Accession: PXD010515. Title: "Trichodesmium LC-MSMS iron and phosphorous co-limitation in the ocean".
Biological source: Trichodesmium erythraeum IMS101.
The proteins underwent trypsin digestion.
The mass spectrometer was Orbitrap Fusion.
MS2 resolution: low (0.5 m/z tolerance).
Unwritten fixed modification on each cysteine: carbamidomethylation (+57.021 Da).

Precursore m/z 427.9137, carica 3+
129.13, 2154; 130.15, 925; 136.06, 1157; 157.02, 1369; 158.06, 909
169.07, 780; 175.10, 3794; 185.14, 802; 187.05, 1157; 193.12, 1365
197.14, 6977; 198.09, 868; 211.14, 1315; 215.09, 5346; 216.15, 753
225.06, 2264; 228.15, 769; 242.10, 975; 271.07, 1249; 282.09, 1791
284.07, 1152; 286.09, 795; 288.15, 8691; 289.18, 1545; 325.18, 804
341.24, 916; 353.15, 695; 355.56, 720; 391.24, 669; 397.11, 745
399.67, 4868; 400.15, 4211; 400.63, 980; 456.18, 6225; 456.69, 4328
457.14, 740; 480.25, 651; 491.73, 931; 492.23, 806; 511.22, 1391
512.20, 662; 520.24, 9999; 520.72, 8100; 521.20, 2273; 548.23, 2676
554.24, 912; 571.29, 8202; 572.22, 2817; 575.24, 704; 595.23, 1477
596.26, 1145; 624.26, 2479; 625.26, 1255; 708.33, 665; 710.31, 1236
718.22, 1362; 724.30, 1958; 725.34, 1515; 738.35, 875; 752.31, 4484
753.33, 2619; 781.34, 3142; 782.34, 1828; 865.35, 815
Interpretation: EIGAIARPGEIR (almost certain, 99%)
Modifications: none
Elemental formula: C55H96N18O17
Theoretical neutral mass: 1280.7201 Da
Error: -0.6 ppm
Intensity explained: 43%
Backbone bonds with an ion: 8 of 11
Organism: Trichodesmium erythraeum
Precursor neutral mass: 1280.719 Da
Order not shown by the fragments: E1-I2, A6-R7, P8-G9
Peak identities:
175.10 → y1
288.15 → y2
571.29 → y5
286.09 → y5²⁺
399.67 → y7²⁺
456.18 → y8²⁺
491.73 → y9²⁺
520.24 → y10²⁺
865.35 → b9
157.02 → y1-H2O
271.07 → y2-NH3
225.06 → b2-H2O
282.09 → b3-H2O
353.15 → b4-H2O
215.09 → a2
554.24 → b11²⁺ or y5-NH3
572.22 → y5+i